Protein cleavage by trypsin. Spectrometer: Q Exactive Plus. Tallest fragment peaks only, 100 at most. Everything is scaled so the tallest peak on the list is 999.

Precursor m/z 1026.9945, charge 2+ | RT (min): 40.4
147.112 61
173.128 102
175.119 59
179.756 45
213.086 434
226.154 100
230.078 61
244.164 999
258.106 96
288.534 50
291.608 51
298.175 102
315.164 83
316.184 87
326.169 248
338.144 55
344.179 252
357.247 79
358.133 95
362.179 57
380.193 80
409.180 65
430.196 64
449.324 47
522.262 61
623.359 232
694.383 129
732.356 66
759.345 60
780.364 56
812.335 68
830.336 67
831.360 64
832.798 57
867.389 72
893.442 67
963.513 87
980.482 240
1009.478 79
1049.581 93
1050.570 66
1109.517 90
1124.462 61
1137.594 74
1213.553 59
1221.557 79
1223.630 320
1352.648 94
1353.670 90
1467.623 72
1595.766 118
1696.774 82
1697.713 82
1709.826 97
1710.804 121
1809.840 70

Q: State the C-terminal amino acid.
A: K (lysine).

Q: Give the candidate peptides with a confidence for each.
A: [+42.0106]-TSLNDQESSNGLAAHEIPK
Estimated confidence: 0.99

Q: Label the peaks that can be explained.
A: 147.112: y1 | 213.086: b2-H2O | 226.154: y2-H2O | 230.078: int. ND | 244.164: y2 | 258.106: int. QE | 315.164: int. SLN | 316.184: a3 | 326.169: b3-H2O | 338.144: int. AHE | 344.179: b3 | 357.247: y3 | 358.133: int. NDQ | 362.179: int. HEI-H2O | 380.193: int. HEI | 409.180: int. AAHE | 623.359: y5 | 694.383: y6 | 732.356: y14-NH3 2+ | 812.335: b7-H2O | 830.336: b7 | 1049.581: y10 | 1223.630: y12 | 1595.766: y15 | 1696.774: b16 | 1709.826: y16 | 1809.840: b17

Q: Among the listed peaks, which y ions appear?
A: y1, y2, y3, y5, y6, y10, y12, y15 and y16.

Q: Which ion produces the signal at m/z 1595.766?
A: That's y15 at m/z 1595.766, in other words the last 15 residues (DQESSNGLAAHEIPK), charge 1+.